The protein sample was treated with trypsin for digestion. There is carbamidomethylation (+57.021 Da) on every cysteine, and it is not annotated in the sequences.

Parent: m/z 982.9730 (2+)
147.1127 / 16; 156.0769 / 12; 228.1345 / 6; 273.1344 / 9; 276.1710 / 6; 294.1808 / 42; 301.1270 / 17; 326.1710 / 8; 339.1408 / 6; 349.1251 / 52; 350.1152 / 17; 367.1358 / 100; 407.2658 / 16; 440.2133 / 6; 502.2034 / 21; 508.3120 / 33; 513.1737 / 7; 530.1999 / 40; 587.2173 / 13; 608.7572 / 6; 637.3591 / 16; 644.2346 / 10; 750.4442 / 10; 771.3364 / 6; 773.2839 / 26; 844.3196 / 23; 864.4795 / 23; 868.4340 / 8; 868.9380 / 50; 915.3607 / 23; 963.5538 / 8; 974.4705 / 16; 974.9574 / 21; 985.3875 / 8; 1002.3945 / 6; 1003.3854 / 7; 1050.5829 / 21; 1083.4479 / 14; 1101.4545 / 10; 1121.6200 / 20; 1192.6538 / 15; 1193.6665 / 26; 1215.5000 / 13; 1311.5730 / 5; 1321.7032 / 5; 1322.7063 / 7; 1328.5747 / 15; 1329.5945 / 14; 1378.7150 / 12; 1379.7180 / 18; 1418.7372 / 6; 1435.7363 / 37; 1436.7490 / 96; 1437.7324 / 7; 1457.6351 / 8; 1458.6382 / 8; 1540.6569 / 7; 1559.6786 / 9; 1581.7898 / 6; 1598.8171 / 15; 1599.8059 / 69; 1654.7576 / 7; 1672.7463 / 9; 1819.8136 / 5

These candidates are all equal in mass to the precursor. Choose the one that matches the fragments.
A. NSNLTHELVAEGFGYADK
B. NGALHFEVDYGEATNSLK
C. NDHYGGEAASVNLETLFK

It is C, NDHYGGEAASVNLETLFK. Count of matched b and y ions: 1 for A, 2 for B and 28 for C.

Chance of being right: 99%
Peak assignments:
147.1127: y1
228.1345: internal NL
273.1344: internal HY-CO
276.1710: y2-H2O
294.1808: y2
301.1270: internal HY
339.1408: a3
349.1251: b3-H2O
350.1152: b3-NH3
367.1358: b3
407.2658: y3
502.2034: a4
508.3120: y4
513.1737: b4-NH3
530.1999: b4
587.2173: b5
637.3591: y5
644.2346: b6
750.4442: y6
771.3364: b15-NH3++
773.2839: b7
844.3196: b8
864.4795: y7
868.4340: y16++
915.3607: b9
963.5538: y8
974.4705: parent-NH3++
1002.3945: b10
1050.5829: y9
1083.4479: b11-H2O
1101.4545: b11
1121.6200: y10
1192.6538: y11
1215.5000: b12
1311.5730: b13-NH3
1321.7032: y12
1322.7063: y12 M+1
1328.5747: b13
1378.7150: y13
1379.7180: y13 M+1
1418.7372: y14-NH3
1435.7363: y14
1457.6351: b14
1458.6382: b14 M+1
1540.6569: b15-H2O
1581.7898: y15-NH3
1598.8171: y15
1654.7576: b16-NH3